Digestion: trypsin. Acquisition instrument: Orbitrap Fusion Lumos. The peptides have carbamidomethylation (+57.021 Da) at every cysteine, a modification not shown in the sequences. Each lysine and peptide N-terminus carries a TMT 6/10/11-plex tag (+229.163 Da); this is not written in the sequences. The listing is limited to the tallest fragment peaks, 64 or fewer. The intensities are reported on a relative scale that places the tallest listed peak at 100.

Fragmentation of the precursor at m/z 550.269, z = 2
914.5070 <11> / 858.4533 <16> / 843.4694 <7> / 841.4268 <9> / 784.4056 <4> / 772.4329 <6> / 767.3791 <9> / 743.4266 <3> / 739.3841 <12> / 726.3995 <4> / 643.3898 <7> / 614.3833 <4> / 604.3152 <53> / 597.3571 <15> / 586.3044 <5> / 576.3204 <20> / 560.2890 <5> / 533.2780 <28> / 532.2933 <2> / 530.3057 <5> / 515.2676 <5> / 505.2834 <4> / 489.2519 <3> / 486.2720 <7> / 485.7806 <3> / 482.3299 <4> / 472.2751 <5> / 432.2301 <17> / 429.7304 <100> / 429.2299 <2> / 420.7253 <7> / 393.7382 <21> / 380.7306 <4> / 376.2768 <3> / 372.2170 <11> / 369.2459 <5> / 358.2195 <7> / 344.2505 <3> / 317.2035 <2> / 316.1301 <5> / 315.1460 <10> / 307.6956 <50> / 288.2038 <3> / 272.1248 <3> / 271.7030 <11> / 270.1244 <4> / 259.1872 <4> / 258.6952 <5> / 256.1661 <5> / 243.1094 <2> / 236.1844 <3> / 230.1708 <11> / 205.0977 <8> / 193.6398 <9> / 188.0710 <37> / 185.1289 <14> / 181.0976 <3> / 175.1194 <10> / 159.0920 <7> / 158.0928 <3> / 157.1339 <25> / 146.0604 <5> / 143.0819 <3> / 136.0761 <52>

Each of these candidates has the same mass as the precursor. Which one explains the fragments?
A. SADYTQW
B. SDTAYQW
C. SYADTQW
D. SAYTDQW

B, sequence SDTAYQW. Matched b and y fragment ions: 3 for A, 6 for B, 3 for C and 3 for D.

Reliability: 99%
Fragment ions:
205.0977,y1+
317.2035,b1+
432.2301,b2+
533.2780,b3+
604.3152,b4+
767.3791,b5+
315.1460,y2-H2O+
316.1301,y2-NH3+
515.2676,b3-H2O+
586.3044,b4-H2O+
505.2834,a3+
576.3204,a4+
739.3841,a5+
136.0761,imm. Y
159.0920,imm. W
230.1708,whole tag